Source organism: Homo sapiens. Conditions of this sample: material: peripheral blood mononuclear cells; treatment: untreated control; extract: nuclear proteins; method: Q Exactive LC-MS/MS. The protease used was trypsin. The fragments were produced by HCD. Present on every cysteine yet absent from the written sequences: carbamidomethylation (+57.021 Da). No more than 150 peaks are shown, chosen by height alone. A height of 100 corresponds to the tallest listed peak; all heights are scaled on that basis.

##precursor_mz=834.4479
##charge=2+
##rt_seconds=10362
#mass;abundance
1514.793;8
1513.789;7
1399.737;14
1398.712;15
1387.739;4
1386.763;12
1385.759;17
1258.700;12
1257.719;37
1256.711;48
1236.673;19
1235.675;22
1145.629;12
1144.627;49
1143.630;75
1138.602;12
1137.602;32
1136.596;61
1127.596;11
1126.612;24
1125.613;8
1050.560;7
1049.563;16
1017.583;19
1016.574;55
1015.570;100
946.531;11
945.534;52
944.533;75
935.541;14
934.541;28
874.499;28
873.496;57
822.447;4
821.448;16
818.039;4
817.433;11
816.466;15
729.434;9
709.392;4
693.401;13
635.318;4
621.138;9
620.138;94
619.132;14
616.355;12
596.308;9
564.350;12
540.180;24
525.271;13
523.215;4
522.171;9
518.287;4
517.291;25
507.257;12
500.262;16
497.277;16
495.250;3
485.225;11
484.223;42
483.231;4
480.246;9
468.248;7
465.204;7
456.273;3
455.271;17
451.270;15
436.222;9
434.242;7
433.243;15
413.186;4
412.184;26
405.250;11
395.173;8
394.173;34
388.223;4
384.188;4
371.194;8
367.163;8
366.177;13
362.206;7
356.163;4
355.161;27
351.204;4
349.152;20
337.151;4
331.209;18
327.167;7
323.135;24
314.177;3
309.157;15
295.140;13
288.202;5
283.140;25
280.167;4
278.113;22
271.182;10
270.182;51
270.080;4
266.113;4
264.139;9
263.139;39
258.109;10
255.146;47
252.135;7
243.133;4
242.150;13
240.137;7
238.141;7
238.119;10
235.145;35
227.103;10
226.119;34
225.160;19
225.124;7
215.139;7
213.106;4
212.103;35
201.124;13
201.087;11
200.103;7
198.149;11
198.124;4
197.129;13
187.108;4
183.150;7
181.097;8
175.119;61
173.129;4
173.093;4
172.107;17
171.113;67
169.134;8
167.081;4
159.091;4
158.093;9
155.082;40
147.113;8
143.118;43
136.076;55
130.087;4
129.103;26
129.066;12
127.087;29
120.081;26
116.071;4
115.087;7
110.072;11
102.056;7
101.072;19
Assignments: 175.119 y1 +R, 331.209 y3 +GV, 517.291 y4 +W, 616.355 y5 +V, 816.466 y7 +SL, 873.496 y8 +G, 944.533 y9 +A, 1015.570 y10 +A, 1143.630 y11 +Q, 1256.711 y12 +L, 1385.759 y13 +E, 155.082 b2 +GP, 212.103 b3 +G, 283.140 b4 +A, 412.184 b5 +E, 525.271 b6 +L, 158.093 y1-NH3, 500.262 y4-NH3, 1125.613 y11-H2O, 1126.612 y11-NH3, 394.173 b5-H2O, 507.257 b6-H2O, 635.318 b7-H2O, 127.087 a2, 255.146 a4, 384.188 a5, 200.103 AAG internal, 226.119 PGA internal, 258.109 GAE internal, 355.161 PGAE internal, 371.194 ELQ internal, 468.248 PGAEL internal, 596.308 PGAELQ internal, 101.072 Q immonium, 102.056 E immonium, 159.091 W immonium, 213.106 b3 isotope, 356.163 PGAE internal isotope, 395.173 b5-H2O isotope, 413.186 b5 isotope, 874.499 y8 isotope, 945.534 y9 isotope, 946.531 y9 2nd isotope, 1016.574 y10 isotope, 1017.583 y10 2nd isotope, 1144.627 y11 isotope, 1145.629 y11 2nd isotope, 1257.719 y12 isotope, 1386.763 y13 isotope
Sequence: GPGAELQAAGSLVWGVR
Est. probability: 99%
Modifications: none | Formula: C74H118N22O22 | Calculated mass: 1666.8791 Da | Mass error: +1.3 ppm | Share of listed intensity explained: 46% | Bond coverage: 13 of 16 | Organism: Homo sapiens | Precursor neutral mass: 1666.881 Da | Order not fixed by the main ion series: G1-P2, S11-L12, G15-V16